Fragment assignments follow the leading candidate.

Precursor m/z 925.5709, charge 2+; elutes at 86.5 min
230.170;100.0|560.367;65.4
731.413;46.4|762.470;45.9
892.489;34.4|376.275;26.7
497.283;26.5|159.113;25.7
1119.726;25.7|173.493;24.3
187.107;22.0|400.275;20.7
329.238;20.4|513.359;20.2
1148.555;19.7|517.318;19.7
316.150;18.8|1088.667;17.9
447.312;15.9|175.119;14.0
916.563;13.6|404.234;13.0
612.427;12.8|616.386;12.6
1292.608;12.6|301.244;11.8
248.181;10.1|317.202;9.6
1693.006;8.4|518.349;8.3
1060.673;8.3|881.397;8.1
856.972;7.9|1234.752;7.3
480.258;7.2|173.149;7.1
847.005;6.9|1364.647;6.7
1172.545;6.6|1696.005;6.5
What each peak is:
| m/z | ion |
|---|---|
| 376.28 | y1 |
| 447.31 | y2 |
| 518.35 | y3 |
| 762.47 | y5 |
| 1119.73 | y6 |
| 560.37 | y6++ |
| 1234.75 | y7 |
| 317.20 | b1 |
| 404.23 | b2 |
| 517.32 | b3 |
| 616.39 | b4 |
| 731.41 | b5 |
| 1088.67 | b6 |
| 1060.67 | a6 |
| 916.56 | precursor-H2O++ |
| 230.17 | whole tag |
Assignment: [TMT6plex]-SSLVDK[TMT6plex]PFAAK[TMT6plex] (high)
Modified residues: a TMT 6/10/11-plex tag on the N-terminus, a TMT 6/10/11-plex tag on K6 and a TMT 6/10/11-plex tag on K11
Molecular formula: C77[13C]12H147N16[15N]3O22
Precursor mass error: -0.5 ppm
Intensity explained: 55%
Measured neutral mass: 1849.127 Da
Residues the ladder does not order: P7-F8

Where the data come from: Sample source (organism): Sus scrofa domesticus. Experimental condition: strain: Large White; material: myocardial tissue. Proteins were cut into peptides with trypsin. These are HCD spectra acquired on Orbitrap Fusion.